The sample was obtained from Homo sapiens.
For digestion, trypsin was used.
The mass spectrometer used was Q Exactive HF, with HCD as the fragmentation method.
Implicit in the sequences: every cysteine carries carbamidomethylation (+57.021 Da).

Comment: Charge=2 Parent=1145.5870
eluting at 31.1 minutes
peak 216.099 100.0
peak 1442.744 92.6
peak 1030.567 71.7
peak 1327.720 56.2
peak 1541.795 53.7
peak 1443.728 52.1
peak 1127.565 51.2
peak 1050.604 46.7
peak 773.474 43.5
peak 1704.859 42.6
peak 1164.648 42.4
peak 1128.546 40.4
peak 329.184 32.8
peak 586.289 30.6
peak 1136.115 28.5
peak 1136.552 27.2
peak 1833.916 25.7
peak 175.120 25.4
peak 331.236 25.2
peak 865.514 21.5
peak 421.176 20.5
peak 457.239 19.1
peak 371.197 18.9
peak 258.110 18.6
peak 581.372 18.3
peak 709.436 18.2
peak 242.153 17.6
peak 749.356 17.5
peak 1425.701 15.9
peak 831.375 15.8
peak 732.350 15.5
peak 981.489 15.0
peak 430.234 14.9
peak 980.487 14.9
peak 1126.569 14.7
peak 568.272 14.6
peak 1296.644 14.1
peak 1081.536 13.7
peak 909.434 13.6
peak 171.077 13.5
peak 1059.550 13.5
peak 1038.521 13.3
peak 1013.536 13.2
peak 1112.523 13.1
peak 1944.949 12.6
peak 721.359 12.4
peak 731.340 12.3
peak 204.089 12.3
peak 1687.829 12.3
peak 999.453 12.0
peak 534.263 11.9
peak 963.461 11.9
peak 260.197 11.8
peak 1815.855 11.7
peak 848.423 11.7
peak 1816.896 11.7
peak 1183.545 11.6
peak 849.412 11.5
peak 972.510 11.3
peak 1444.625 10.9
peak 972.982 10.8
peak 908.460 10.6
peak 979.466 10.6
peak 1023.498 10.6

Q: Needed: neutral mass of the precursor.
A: The neutral mass is 2289.159 Da, from (m/z − 1.00728) × 2.

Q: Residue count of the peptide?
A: 21 amino acid residues.

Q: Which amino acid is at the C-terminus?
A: K (lysine).

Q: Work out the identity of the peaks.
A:
b2 216.099
QI internal 242.153
QE internal 258.110
y2 260.197
b3 329.184
y3 331.236
b4 457.239
b5-H2O 568.272
y5 581.372
b5 586.289
y6 709.436
b6-H2O 731.340
b6 749.356
b7-NH3 831.375
b7 848.423
y8 865.514
y17-H2O 2+ 908.460
y18-NH3 2+ 972.982
y18 2+ 981.489
y11 1050.604
prec-H2O 2+ 1136.552
y12 1164.648
y13 1327.720
y14-NH3 1425.701
y14 1442.744
y15 1541.795
y16-NH3 1687.829
y16 1704.859
y17-NH3 1816.896
y17 1833.916
y18-NH3 1944.949

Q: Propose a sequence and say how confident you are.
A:
- SQIQEYVDYNGGAGVQHIALK (0.99)